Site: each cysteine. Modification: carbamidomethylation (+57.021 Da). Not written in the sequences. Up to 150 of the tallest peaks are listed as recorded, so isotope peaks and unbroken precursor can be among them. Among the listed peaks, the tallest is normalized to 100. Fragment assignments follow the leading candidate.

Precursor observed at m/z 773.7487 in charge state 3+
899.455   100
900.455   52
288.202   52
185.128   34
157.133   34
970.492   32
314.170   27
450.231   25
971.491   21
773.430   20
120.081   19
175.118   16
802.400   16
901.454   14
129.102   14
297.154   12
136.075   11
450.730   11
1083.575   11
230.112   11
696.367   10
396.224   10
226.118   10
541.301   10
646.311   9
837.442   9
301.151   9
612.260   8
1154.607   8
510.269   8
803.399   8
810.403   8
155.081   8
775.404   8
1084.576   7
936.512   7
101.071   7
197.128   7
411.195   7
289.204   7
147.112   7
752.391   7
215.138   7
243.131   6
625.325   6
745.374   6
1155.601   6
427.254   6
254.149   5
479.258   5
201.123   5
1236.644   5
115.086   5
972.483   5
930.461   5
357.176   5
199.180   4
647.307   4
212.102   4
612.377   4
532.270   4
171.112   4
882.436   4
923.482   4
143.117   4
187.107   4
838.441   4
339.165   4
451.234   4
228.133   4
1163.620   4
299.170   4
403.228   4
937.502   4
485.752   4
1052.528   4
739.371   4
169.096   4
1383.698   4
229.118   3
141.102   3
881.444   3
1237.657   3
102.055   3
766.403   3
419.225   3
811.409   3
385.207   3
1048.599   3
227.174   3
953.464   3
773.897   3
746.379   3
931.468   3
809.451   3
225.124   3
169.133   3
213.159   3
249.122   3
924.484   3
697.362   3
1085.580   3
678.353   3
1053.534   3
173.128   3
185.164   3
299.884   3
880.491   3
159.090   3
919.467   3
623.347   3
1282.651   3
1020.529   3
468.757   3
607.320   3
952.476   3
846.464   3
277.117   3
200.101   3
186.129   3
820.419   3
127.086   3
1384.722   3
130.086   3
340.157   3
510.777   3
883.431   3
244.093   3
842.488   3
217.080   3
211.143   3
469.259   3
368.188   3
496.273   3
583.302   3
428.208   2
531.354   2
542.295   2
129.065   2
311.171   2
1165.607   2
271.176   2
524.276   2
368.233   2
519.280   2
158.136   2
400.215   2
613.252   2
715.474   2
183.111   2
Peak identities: none made
Proposed sequence: unassigned
Observed mass: 2318.224 Da

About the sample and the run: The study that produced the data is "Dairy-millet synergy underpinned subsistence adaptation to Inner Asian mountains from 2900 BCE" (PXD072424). The sample: organism: Homo sapiens; material: dental calculus; extract: EDTA demineralization, FASP tryptic digest. Enzymatic digestion was performed using trypsin. Mass spectrometer used: Q Exactive HF.